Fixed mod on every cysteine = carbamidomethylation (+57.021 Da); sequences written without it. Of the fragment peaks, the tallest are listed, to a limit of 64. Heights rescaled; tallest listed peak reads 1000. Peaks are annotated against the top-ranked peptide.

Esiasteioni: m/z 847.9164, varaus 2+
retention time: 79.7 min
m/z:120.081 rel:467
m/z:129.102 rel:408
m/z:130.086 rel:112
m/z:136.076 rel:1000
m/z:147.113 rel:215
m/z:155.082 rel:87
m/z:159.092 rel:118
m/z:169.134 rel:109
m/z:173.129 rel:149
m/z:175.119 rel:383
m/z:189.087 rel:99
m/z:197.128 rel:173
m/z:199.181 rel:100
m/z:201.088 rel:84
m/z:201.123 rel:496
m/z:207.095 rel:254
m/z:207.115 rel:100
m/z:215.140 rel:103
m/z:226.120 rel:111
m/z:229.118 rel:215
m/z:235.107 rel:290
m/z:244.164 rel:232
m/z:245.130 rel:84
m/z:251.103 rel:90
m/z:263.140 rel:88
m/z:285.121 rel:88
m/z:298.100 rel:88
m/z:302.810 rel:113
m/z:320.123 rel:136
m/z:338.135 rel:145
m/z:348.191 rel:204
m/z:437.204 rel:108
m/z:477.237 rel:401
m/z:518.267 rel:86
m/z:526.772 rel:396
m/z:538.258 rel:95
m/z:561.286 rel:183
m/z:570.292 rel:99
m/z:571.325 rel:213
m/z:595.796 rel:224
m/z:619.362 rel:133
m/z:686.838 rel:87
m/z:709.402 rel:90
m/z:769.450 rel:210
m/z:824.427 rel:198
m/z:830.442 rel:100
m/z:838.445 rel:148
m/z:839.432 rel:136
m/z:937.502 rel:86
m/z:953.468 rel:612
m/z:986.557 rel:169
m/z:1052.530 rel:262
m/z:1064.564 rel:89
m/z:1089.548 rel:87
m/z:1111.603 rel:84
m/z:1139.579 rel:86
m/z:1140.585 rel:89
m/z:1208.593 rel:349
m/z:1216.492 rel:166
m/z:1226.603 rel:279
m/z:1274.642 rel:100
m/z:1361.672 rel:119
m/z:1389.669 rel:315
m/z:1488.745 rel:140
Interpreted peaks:
| m/z | ion |
|---|---|
| 207.095 | y2 |
| 824.427 | b7 |
| 953.468 | b8 |
| 477.237 | b8++ |
| 1052.530 | b9 |
| 526.772 | b9++ |
| 1139.579 | b10 |
| 570.292 | b10++ |
| 1226.603 | b11 |
| 1389.669 | b12 |
| 1488.745 | b13 |
| 189.087 | y2-H2O |
| 538.258 | y5-H2O |
| 518.267 | b9-NH3++ |
| 561.286 | b10-H2O++ |
| 1208.593 | b11-H2O |
| 1361.672 | a12 |
| 320.123 | SSY-H2O internal |
| 338.135 | SSY internal |
| 437.204 | VSSY internal |
| 709.402 | PDRNLL internal |
| 136.076 | Y immonium |
| 1140.585 | b10 M+1 |
Rank 1: DPDRNLLEVSSYVTS
How sure: near certain
Molecular formula: C72H115N19O28 | Calculated mass: 1693.8159 Da | Precursor mass error: +1.4 ppm | Share of listed intensity explained: 45% | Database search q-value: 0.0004 | Organism: Mus musculus | Order not shown by the fragments: D1-L7, T14-S15

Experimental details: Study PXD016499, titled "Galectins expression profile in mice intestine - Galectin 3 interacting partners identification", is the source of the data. Derived from Mus musculus. Sample conditions: strain: C57BL/6; material: jejunum enterocytes. Enzyme used for proteolysis: trypsin. Spectra were acquired by HCD fragmentation.